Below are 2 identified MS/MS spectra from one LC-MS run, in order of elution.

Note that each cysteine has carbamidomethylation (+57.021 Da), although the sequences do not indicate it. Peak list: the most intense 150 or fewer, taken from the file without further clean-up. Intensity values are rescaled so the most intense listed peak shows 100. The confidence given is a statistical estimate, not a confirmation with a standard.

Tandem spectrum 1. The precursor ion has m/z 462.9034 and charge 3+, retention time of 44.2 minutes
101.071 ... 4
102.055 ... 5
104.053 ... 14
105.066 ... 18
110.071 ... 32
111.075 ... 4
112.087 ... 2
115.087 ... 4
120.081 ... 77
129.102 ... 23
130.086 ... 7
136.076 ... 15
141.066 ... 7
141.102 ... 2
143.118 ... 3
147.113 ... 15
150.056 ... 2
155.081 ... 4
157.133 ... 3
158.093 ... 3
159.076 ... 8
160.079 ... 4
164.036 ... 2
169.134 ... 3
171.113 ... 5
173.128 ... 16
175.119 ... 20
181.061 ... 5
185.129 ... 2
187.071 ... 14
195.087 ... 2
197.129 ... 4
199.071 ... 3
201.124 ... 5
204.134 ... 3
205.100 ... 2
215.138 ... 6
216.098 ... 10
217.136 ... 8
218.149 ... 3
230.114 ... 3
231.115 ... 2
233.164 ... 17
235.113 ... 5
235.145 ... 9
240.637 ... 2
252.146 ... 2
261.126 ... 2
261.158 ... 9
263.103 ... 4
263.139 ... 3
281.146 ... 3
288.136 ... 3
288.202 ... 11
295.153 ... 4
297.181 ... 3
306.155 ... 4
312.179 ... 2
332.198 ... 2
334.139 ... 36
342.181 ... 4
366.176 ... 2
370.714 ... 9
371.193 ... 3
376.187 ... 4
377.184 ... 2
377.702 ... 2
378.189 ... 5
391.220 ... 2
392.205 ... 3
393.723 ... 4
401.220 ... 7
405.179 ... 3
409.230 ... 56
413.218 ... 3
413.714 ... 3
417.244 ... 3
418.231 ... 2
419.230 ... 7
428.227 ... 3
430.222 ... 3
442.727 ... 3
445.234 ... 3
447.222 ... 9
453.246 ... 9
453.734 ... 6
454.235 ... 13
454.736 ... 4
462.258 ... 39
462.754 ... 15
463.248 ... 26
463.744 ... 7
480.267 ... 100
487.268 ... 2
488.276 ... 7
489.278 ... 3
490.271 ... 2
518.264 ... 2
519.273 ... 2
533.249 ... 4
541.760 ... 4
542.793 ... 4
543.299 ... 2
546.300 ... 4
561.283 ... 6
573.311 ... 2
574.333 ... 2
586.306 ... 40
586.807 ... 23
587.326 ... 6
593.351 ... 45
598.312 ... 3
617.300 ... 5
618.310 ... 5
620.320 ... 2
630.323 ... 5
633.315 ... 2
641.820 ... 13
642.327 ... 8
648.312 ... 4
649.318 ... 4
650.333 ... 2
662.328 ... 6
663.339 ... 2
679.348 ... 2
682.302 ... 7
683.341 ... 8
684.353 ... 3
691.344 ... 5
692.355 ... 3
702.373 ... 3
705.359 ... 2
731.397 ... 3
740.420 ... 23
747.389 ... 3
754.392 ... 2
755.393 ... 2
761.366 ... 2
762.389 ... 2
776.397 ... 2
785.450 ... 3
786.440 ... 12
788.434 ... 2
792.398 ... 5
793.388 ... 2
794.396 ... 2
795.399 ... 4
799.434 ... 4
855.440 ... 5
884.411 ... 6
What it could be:
#1 SQSERPDVAEIR [high]
Mods: none
Intensity explained: 14%
Backbone bonds with an ion: 9 of 11
Order not shown by the fragments: E4-R5, D7-V8
Peak annotations: 101.071 immonium Q; 102.055 immonium E; 112.087 immonium R-NH3; 158.093 y(1)-NH3; 175.119 y(1); 199.071 b(2)-NH3; 216.098 b(2); 288.202 y(2); 417.244 y(3); 488.276 y(4); 489.278 y(4)+i; 542.793 y(9)^2; 543.299 y(9)^2+i; 586.306 y(10)^2; 586.807 y(10)^2+i; 641.820 y(11)-NH3^2; 642.327 y(11)-NH3^2+i; 650.333 y(11)^2; 702.373 y(6); 799.434 y(7)
Probably co-isolated: ADFIAPHR (2+), giving 187.071 b(2); 312.179 y(2); 334.139 b(3); 409.230 y(3); 447.222 b(4); 480.267 y(4); 518.264 b(5); 593.351 y(5); 740.420 y(6); 855.440 y(7)

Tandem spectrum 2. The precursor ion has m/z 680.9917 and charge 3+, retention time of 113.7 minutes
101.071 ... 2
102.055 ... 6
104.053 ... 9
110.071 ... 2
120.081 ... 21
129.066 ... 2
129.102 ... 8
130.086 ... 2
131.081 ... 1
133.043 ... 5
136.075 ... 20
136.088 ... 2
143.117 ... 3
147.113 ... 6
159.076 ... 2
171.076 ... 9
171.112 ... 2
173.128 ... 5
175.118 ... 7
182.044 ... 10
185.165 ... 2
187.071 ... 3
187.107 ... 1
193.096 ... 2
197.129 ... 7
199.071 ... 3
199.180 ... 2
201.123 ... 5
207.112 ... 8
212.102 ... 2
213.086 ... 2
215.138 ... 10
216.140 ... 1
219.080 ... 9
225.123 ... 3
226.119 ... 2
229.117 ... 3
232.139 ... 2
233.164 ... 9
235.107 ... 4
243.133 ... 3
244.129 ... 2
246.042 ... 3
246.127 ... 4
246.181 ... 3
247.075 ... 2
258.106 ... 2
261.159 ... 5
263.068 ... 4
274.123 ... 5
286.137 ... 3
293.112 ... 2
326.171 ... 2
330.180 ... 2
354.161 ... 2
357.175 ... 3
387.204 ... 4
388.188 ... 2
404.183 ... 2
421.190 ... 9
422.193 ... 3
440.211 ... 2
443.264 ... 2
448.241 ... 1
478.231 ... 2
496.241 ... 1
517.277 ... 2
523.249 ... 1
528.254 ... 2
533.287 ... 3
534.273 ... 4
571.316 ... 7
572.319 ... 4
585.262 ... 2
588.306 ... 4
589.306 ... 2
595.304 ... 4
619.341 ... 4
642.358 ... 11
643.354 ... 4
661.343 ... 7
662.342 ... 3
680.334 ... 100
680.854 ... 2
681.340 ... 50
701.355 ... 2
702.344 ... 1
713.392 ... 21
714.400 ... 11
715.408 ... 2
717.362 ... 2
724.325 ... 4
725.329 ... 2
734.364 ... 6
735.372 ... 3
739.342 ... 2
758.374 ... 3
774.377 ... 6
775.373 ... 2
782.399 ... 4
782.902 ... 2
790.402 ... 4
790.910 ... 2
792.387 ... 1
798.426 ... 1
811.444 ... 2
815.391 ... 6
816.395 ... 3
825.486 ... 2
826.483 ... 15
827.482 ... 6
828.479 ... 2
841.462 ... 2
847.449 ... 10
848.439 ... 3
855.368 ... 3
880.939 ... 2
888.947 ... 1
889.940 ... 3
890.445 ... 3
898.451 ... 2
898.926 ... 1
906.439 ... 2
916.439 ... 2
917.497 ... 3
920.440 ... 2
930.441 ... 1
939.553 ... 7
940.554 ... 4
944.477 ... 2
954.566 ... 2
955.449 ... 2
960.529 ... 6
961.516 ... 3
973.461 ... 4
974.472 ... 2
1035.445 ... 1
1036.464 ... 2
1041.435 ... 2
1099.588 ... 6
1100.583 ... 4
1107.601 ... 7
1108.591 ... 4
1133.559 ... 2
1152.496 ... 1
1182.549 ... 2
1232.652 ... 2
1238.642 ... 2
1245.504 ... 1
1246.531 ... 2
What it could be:
#1 DM[Oxidation]GGTPDLMFIIDTNKEK [very high]
Mods: oxidation on M2
Intensity explained: 15%
Backbone bonds with an ion: 9 of 17
Order not shown by the fragments: D1-M2, G3-T5, P6-L8, T14-E17
Peak annotations: 102.055 immonium E; 104.053 immonium M; 120.081 immonium F; 129.102 y(1)-H2O; 130.086 y(1)-NH3; 147.113 y(1); 199.071 b(2)-CH4SO; 263.068 b(2); 619.341 y(5); 734.364 y(6); 735.372 y(6)+i; 782.399 y(13)^2; 782.902 y(13)^2+i; 847.449 y(7); 880.939 y(16)-H2O^2; 889.940 y(16)^2; 890.445 y(16)^2+i; 960.529 y(8); 1107.601 y(9); 1238.642 y(10)
Probably co-isolated: FLCLLAAPEGIR (2+), giving 175.118 y(1); 261.159 b(2); 421.190 b(3); 534.273 b(4); 571.316 y(5); 642.358 y(6); 713.392 y(7); 939.553 y(9); 1099.588 y(10)

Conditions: Cleavage enzyme: trypsin. The measurements used Orbitrap Exploris 480 as the mass spectrometer and HCD for fragmentation.